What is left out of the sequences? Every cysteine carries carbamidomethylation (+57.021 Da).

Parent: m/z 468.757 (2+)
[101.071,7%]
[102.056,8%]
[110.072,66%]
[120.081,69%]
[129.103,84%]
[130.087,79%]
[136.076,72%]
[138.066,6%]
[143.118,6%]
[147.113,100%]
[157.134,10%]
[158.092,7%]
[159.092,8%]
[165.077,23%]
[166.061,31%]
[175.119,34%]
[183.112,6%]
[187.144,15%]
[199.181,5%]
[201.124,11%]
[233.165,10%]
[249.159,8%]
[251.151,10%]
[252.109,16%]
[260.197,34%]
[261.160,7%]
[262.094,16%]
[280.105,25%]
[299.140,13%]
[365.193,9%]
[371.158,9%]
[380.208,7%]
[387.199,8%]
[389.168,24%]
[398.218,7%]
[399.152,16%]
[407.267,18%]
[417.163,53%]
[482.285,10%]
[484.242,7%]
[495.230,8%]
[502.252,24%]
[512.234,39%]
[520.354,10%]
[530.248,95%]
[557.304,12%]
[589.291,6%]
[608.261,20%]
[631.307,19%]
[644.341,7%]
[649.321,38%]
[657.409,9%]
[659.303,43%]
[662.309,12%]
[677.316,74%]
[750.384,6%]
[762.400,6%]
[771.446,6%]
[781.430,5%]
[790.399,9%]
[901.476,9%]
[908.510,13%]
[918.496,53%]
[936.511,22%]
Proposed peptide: (fo)-HNHLFIK
Est. probability: 0.90
Molecular formula: C44H65N13O10 | Monoisotopic mass: 935.4977 Da | Backbone bonds with an ion: 6 of 6 | Organism: Trypanosoma brucei | Observed mass: 935.499 Da
Fragment annotation: 147.113 [y(1)]; 530.248 [b(4)]; 129.103 [y(1)-H2O]; 130.087 [y(1)-NH3]; 677.316 [b(5)]; 120.081 [immonium F]; 110.072 [immonium H]; 417.163 [b(3)]; 659.303 [b(5)-H2O]; 512.234 [b(4)-H2O]; 649.321 [a(5)]; 260.197 [y(2)]; 166.061 [b(1)]; 280.105 [b(2)]; 502.252 [a(4)]; 389.168 [a(3)]; 936.511 [precursor]; 407.267 [y(3)]; 399.152 [b(3)-H2O]; 262.094 [b(2)-H2O]; 252.109 [a(2)]; 520.354 [y(4)]; 233.165 [int. LF-CO]; 251.151 [int. HL]; 657.409 [y(5)]; 790.399 [b(6)]; 365.193 [int. NHL]; 261.160 [int. LF]; 398.218 [int. HLF]; 771.446 [y(6)]; 762.400 [a(6)]; 138.066 [a(1)]

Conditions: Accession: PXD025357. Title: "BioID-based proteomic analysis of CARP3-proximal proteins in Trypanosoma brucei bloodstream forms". The origin of the sample is Trypanosoma brucei. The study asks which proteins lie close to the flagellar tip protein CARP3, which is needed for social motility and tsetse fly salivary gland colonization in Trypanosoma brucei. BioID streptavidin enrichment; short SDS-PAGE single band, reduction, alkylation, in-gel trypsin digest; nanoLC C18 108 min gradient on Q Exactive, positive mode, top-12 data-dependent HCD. Sample conditions: material: cells; time: bloodstream form. The protease here was trypsin. Instrument of acquisition: Q Exactive. Multiply charged fragments may be listed at their singly charged m/z, since the data were charge-deconvoluted.